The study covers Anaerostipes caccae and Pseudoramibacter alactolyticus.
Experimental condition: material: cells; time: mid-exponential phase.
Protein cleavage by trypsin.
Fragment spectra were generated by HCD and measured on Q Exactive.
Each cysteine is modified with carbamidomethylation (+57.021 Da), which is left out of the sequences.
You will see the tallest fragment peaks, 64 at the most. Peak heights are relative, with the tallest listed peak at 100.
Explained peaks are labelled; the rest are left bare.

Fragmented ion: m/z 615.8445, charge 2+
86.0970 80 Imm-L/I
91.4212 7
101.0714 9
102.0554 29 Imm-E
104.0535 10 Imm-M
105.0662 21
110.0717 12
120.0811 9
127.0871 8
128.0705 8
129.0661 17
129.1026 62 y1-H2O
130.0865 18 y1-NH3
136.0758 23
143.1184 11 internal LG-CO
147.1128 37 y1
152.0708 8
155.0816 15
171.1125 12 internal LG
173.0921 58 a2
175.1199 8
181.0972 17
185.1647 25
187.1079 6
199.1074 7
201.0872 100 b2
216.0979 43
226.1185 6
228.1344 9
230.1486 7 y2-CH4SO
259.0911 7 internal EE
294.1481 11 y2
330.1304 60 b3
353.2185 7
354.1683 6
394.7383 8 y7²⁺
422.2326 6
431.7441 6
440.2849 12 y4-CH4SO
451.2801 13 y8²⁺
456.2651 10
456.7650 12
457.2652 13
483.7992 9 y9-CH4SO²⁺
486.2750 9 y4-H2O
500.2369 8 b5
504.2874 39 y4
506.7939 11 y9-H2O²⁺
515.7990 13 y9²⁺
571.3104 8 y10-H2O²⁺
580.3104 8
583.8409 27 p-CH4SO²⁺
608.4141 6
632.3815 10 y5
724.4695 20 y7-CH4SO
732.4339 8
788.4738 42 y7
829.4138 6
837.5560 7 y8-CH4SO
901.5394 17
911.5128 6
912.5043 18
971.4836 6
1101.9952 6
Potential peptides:
1. AEELGVKPLM[Oxidation]K (99%)
Modifications: oxidation on M10
Theoretical neutral mass: 1229.6690 Da
Cleavages seen: 8 of 10
Protein match: Acetyl-CoA acetyltransferase (HMP0721_1667, E6MHW2)
Position in protein: 270-280
Species: Pseudoramibacter alactolyticus
Order not fixed by the main ion series: A1-E2, P8-L9